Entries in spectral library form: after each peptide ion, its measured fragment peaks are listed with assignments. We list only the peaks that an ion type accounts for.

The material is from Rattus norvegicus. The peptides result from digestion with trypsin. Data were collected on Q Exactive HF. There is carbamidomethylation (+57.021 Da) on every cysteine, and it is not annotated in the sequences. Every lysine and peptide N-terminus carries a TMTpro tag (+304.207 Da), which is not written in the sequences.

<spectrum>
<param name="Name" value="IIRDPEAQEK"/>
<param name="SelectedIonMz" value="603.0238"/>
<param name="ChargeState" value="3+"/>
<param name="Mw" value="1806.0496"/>
<msms>
<p MZ="305.215" intensity="4" ann="whole tag"/>
<p MZ="418.299" intensity="6" ann="b1"/>
<p MZ="451.320" intensity="7" ann="y1"/>
<p MZ="531.383" intensity="3" ann="b2"/>
<p MZ="580.362" intensity="7" ann="y2"/>
<p MZ="670.457" intensity="2" ann="b3-NH3"/>
<p MZ="691.396" intensity="2" ann="y3-NH3"/>
<p MZ="708.421" intensity="4" ann="y3"/>
<p MZ="779.458" intensity="8" ann="y4"/>
<p MZ="785.484" intensity="13" ann="b4-NH3"/>
<p MZ="802.511" intensity="26" ann="b4"/>
<p MZ="1000.611" intensity="4" ann="a6"/>
<p MZ="1005.554" intensity="13" ann="y6"/>
<p MZ="1011.578" intensity="2" ann="b6-NH3"/>
<p MZ="1028.607" intensity="8" ann="b6"/>
<p MZ="1071.650" intensity="2" ann="a7"/>
<p MZ="1099.643" intensity="3" ann="b7"/>
<p MZ="1120.575" intensity="2" ann="y7"/>
<p MZ="1199.709" intensity="2" ann="a8"/>
<p MZ="1227.705" intensity="6" ann="b8"/>
<p MZ="1328.749" intensity="6" ann="a9"/>
<p MZ="1356.746" intensity="8" ann="b9"/>
<p MZ="1807.057" intensity="100" ann="p"/>
</msms>
</spectrum>
Confidence: confident

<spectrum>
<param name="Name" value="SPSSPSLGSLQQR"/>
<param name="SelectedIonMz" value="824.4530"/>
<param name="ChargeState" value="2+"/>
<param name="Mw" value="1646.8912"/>
<msms>
<p MZ="175.119" intensity="5" ann="y1"/>
<p MZ="286.151" intensity="1" ann="y2-NH3"/>
<p MZ="305.215" intensity="5" ann="whole tag"/>
<p MZ="364.252" intensity="3" ann="a1"/>
<p MZ="392.247" intensity="16" ann="b1"/>
<p MZ="576.331" intensity="2" ann="b3"/>
<p MZ="635.367" intensity="1" ann="a4"/>
<p MZ="645.353" intensity="1" ann="b4-H2O"/>
<p MZ="663.363" intensity="5" ann="b4"/>
<p MZ="688.373" intensity="3" ann="y6"/>
<p MZ="801.458" intensity="1" ann="y7"/>
<p MZ="815.447" intensity="4" ann="p-H2O++"/>
<p MZ="847.448" intensity="2" ann="b6"/>
<p MZ="960.533" intensity="1" ann="b7"/>
<p MZ="968.515" intensity="2" ann="y9-NH3"/>
<p MZ="985.543" intensity="10" ann="y9"/>
<p MZ="1017.553" intensity="1" ann="b8"/>
<p MZ="1072.575" intensity="3" ann="y10"/>
<p MZ="1104.588" intensity="2" ann="b9"/>
<p MZ="1159.606" intensity="2" ann="y11"/>
<p MZ="1217.671" intensity="1" ann="b10"/>
<p MZ="1238.651" intensity="1" ann="y12-H2O"/>
<p MZ="1239.634" intensity="2" ann="y12-NH3"/>
<p MZ="1256.660" intensity="30" ann="y12"/>
<p MZ="1456.751" intensity="2" ann="b12-NH3"/>
<p MZ="1647.895" intensity="100" ann="p"/>
</msms>
</spectrum>
Confidence: confident

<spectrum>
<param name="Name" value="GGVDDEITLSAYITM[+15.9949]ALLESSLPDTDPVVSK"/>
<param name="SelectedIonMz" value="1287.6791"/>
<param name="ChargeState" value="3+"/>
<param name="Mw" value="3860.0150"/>
<msms>
<p MZ="136.076" intensity="5" ann="Imm-Y"/>
<p MZ="169.134" intensity="5" ann="int. PV-CO"/>
<p MZ="197.129" intensity="4" ann="int. PV"/>
<p MZ="249.090" intensity="4" ann="int. TM[+15.9949]"/>
<p MZ="305.215" intensity="4" ann="whole tag"/>
<p MZ="320.128" intensity="9" ann="int. TM[+15.9949]A"/>
<p MZ="332.166" intensity="5" ann="int. M[+15.9949]AL"/>
<p MZ="429.162" intensity="13" ann="int. PDTD"/>
<p MZ="433.212" intensity="8" ann="int. ITM[+15.9949]A"/>
<p MZ="451.320" intensity="17" ann="y1"/>
<p MZ="538.352" intensity="32" ann="y2"/>
<p MZ="633.354" intensity="4" ann="b4"/>
<p MZ="637.421" intensity="21" ann="y3"/>
<p MZ="748.380" intensity="8" ann="b5"/>
<p MZ="833.542" intensity="64" ann="y5"/>
<p MZ="877.423" intensity="18" ann="b6"/>
<p MZ="948.569" intensity="7" ann="y6"/>
<p MZ="962.510" intensity="3" ann="a7"/>
<p MZ="990.507" intensity="33" ann="b7"/>
<p MZ="1049.617" intensity="8" ann="y7"/>
<p MZ="1073.544" intensity="20" ann="b8-H2O"/>
<p MZ="1091.554" intensity="36" ann="b8"/>
<p MZ="1186.628" intensity="36" ann="b9-H2O"/>
<p MZ="1204.639" intensity="35" ann="b9"/>
<p MZ="1243.684" intensity="5" ann="y9-H2O"/>
<p MZ="1261.697" intensity="100" ann="y9"/>
<p MZ="1273.661" intensity="31" ann="b10-H2O"/>
<p MZ="1291.671" intensity="27" ann="b10"/>
<p MZ="1344.698" intensity="74" ann="b11-H2O"/>
<p MZ="1362.708" intensity="26" ann="b11"/>
<p MZ="1374.782" intensity="12" ann="y10"/>
<p MZ="1461.817" intensity="6" ann="y11"/>
<p MZ="1525.771" intensity="52" ann="b12"/>
<p MZ="1548.848" intensity="9" ann="y12"/>
<p MZ="1638.855" intensity="38" ann="b13"/>
<p MZ="1721.894" intensity="12" ann="y29++"/>
<p MZ="1739.902" intensity="16" ann="b14"/>
<p MZ="1868.928" intensity="9" ann="b15-H2O"/>
<p MZ="1893.980" intensity="4" ann="b16-CH4SO"/>
<p MZ="1957.973" intensity="18" ann="b16"/>
</msms>
</spectrum>
Confidence: confident